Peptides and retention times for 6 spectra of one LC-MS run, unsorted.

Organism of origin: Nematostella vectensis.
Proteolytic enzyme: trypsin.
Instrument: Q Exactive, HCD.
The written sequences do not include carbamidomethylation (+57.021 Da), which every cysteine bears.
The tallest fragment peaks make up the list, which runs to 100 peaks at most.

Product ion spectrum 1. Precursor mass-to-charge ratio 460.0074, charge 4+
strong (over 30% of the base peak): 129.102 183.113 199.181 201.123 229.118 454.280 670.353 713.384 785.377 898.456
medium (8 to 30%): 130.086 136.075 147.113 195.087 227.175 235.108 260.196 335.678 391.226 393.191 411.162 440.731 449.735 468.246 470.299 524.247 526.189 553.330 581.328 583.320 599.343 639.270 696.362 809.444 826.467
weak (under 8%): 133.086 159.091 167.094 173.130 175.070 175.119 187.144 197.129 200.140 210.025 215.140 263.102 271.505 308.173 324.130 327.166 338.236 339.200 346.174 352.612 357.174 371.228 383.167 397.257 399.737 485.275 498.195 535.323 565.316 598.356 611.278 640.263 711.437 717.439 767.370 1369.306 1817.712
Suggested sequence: DLKLENLLLDSEGHIK
How sure: secure, 99%
Assigned peaks: 147.113 y1, 260.196 y2, 397.257 y3, 454.280 y4, 583.320 y5, 670.353 y6, 335.678 y6^2, 785.377 y7, 393.191 y7^2, 898.456 y8, 449.735 y8^2, 229.118 b2, 470.299 b4, 599.343 b5, 713.384 b6, 826.467 b7, 129.102 y1-H2O, 130.086 y1-NH3, 565.316 y5-H2O, 327.166 y6-NH3^2, 767.370 y7-H2O, 440.731 y8-H2O^2, 339.200 b3-H2O, 581.328 b5-H2O, 696.362 b6-NH3, 809.444 b7-NH3, 201.123 a2, 167.094 GH-CO internal, 195.087 GH internal, 199.181 LL-CO internal, 227.175 LL internal, 308.173 GHI internal, 324.130 EGH internal, 357.174 LEN internal, 371.228 KLE internal, 411.162 SEGH internal, 485.275 KLEN internal
Elution time: 102.0 minutes

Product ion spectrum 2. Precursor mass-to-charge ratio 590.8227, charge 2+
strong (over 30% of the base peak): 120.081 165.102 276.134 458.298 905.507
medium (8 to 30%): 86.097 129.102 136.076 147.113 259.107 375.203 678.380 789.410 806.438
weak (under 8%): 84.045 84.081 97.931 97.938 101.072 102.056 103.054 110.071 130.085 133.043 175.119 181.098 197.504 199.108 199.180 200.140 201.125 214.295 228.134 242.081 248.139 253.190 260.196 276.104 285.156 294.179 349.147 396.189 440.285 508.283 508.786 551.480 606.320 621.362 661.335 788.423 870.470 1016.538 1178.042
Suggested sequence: FQVQGYPTIK
How sure: secure, 99%
Assigned peaks: 147.113 y1, 260.196 y2, 458.298 y4, 621.362 y5, 678.380 y6, 806.438 y7, 905.507 y8, 276.134 b2, 375.203 b3, 129.102 y1-H2O, 130.085 y1-NH3, 440.285 y4-H2O, 788.423 y7-H2O, 789.410 y7-NH3, 508.283 y9-H2O^2, 259.107 b2-NH3, 248.139 a2, 181.098 PT-H2O internal, 199.108 PT internal, 200.140 QV-CO internal, 228.134 QV internal, 285.156 VQG internal, 349.147 QGY internal, 84.045 immonium Q-NH3, 84.081 immonium K-NH3, 86.097 immonium L/I, 101.072 immonium Q, 120.081 immonium F, 136.076 immonium Y
Elution time: 74.1 minutes

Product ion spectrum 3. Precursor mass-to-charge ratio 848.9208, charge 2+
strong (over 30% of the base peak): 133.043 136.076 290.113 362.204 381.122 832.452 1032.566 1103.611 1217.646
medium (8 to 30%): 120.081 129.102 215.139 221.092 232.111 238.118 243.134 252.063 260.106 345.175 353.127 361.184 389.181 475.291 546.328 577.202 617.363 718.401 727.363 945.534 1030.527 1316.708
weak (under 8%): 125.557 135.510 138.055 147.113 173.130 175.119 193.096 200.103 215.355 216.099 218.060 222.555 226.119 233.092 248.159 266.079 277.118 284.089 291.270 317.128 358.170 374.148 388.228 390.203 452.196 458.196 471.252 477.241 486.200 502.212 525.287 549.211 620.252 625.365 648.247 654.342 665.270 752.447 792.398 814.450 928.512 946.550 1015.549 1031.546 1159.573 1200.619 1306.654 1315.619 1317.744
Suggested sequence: YGCVNASINTAALNTK
How sure: secure, 99%
Assigned peaks: 147.113 y1, 248.159 y2, 362.204 y3, 475.291 y4, 546.328 y5, 617.363 y6, 718.401 y7, 832.452 y8, 945.534 y9, 1032.566 y10, 1103.611 y11, 1217.646 y12, 1316.708 y13, 221.092 b2, 381.122 b3, 665.270 b6, 129.102 y1-H2O, 345.175 y3-NH3, 814.450 y8-H2O, 928.512 y9-NH3, 1015.549 y10-NH3, 1200.619 y12-NH3, 577.202 b5-NH3, 648.247 b6-NH3, 193.096 a2, 353.127 a3, 216.099 NT internal, 218.060 GC internal, 232.111 CV-CO internal, 260.106 CV internal, 317.128 GCV internal, 358.170 NTAA internal, 374.148 CVN internal, 133.043 immonium C(cam), 136.076 immonium Y
Elution time: 71.7 minutes

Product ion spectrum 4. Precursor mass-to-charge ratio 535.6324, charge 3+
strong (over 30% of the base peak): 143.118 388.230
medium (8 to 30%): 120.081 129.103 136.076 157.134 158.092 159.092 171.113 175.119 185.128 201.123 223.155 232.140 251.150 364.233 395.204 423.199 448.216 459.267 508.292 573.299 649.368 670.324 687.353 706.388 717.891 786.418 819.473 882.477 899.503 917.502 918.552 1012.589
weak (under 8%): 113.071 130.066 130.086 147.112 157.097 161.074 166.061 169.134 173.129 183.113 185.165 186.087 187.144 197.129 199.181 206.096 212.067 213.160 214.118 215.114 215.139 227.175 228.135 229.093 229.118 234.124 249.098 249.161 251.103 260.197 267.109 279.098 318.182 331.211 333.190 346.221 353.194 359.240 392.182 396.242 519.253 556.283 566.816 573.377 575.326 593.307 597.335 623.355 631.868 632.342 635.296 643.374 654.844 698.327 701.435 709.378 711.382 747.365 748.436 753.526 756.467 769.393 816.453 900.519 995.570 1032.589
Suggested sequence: GLGDIHLLVNNAGVGR
How sure: secure, 99%
Assigned peaks: 175.119 y1, 232.140 y2, 331.211 y3, 388.230 y4, 459.267 y5, 687.353 y7, 786.418 y8, 899.503 y9, 1012.589 y10, 575.326 y11^2, 631.868 y12^2, 717.891 y14^2, 171.113 b2, 228.135 b3, 593.307 b6, 706.388 b7, 819.473 b8, 918.552 b9, 1032.589 b10, 158.092 y1-NH3, 215.114 y2-NH3, 556.283 y6-NH3, 670.324 y7-NH3, 769.393 y8-NH3, 882.477 y9-NH3, 995.570 y10-NH3, 566.816 y11-NH3^2, 623.355 y12-NH3^2, 709.378 y14-NH3^2, 900.519 b9-H2O, 143.118 a2, 129.103 GV-CO internal, 157.097 GV internal, 185.165 LV-CO internal, 186.087 NA internal, 199.181 LL-CO internal, 201.123 DI-CO internal, 213.160 LV internal, 214.118 VN internal, 223.155 IH-CO internal, 227.175 LL internal, 229.093 NN internal, 229.118 DI internal, 251.150 IH internal, 364.233 IHL internal, 423.199 GDIH internal
Elution time: 90.5 minutes

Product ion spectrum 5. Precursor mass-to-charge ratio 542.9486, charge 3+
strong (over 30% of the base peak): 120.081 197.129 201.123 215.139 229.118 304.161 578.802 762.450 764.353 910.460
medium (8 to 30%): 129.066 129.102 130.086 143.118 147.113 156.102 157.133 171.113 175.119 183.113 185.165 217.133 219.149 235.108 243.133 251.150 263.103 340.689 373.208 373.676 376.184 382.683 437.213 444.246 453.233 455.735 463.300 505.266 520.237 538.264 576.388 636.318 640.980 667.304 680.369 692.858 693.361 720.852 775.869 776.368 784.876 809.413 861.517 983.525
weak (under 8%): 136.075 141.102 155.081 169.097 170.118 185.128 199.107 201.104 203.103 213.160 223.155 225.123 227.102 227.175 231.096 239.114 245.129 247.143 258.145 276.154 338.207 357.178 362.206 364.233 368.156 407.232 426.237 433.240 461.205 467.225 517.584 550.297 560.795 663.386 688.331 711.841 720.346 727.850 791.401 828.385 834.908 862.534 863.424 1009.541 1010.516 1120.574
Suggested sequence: EILDFVTEHVAPEK
How sure: secure, 99%
Assigned peaks: 147.113 y1, 276.154 y2, 373.208 y3, 444.246 y4, 680.369 y6, 340.689 y6^2, 809.413 y7, 910.460 y8, 455.735 y8^2, 505.266 y9^2, 578.802 y10^2, 636.318 y11^2, 692.858 y12^2, 243.133 b2, 129.102 y1-H2O, 130.086 y1-NH3, 258.145 y2-H2O, 426.237 y4-H2O, 791.401 y7-H2O, 225.123 b2-H2O, 338.207 b3-H2O, 453.233 b4-H2O, 215.139 a2, 368.156 TEH internal, 376.184 LDF internal, 437.213 EHVA internal, 467.225 VTEH internal, 120.081 immonium F, 693.361 y12^2 M+1
Elution time: 96.1 minutes

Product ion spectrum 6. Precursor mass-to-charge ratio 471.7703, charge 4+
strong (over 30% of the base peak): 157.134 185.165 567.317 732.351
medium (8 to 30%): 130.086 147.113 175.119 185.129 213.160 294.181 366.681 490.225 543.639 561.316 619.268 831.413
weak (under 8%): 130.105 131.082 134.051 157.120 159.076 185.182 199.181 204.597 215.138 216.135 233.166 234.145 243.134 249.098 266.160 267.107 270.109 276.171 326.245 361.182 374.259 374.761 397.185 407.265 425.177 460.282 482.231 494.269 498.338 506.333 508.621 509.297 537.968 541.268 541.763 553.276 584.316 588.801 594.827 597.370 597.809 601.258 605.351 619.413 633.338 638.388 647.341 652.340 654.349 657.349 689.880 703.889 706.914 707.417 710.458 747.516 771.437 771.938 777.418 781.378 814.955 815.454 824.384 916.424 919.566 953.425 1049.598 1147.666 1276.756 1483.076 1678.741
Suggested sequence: AIASEHKVEGDKIVLFK
How sure: secure, 99%
Assigned peaks: 147.113 y1, 294.181 y2, 407.265 y3, 506.333 y4, 619.413 y5, 747.516 y6, 374.259 y6^2, 919.566 y8, 460.282 y8^2, 1147.666 y10, 638.388 y11^2, 706.914 y12^2, 771.437 y13^2, 814.955 y14^2, 543.639 y14^3, 567.317 y15^3, 185.129 b2, 689.880 b13^2, 130.086 y1-NH3, 276.171 y2-H2O, 157.134 a2, 425.177 ASEH internal, 494.269 EHKV internal, 707.417 y12^2 M+1, 771.938 y13^2 M+1, 815.454 y14^2 M+1
Another precursor seems to contribute: LVLEEADR, 2+, precursor 472.76. Ions: 175.119 y1, 213.160 b2, 326.245 b3, 361.182 y3, 490.225 y4, 619.268 y5, 732.351 y6
Elution time: 54.9 minutes